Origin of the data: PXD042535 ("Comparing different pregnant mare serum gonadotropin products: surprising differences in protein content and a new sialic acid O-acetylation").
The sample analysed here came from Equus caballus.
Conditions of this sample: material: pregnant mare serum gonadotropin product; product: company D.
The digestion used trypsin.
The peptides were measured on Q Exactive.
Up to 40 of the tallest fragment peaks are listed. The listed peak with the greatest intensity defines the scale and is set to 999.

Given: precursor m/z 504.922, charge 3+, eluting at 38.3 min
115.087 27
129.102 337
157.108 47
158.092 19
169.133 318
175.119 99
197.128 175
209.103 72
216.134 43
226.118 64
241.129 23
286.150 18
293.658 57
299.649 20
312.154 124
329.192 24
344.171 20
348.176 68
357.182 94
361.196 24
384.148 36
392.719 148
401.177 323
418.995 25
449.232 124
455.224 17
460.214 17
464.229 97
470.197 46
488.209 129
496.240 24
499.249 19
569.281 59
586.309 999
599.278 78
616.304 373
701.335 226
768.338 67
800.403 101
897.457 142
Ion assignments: y1 (175.119); y2 (361.196); y4 (586.309); y4++ (293.658); y5 (701.335); y6 (800.403); y7 (897.457); y7++ (449.232); b2 (286.150); b3 (401.177); b4 (488.209); b5 (616.304); b6++ (357.182); b8++ (464.229); y1-H2O (157.108); y1-NH3 (158.092); y2-NH3 (344.171); y4-NH3 (569.281); b3-NH3 (384.148); b4-H2O (470.197); b5-NH3 (599.278); b5-H2O++ (299.649); b6-H2O++ (348.176); b8-H2O++ (455.224); a4 (460.214); precursor-NH3+++ (499.249); internal PV-CO (169.133); internal PV (197.128); internal SK (216.134); internal PQ (226.118); internal PVD (312.154)
Candidate: REDSKPVDPQWR (99%)
Modified residues: none | Chemical formula: C65H101N21O21 | Monoisotopic mass: 1511.7481 Da | Explained intensity: 84% | Bond coverage: 9 of 11 | Protein: Serpin family D member 1 (SERPIND1, F7BM31) | Protein positions: 31-42 | Precursor neutral mass: 1511.744 Da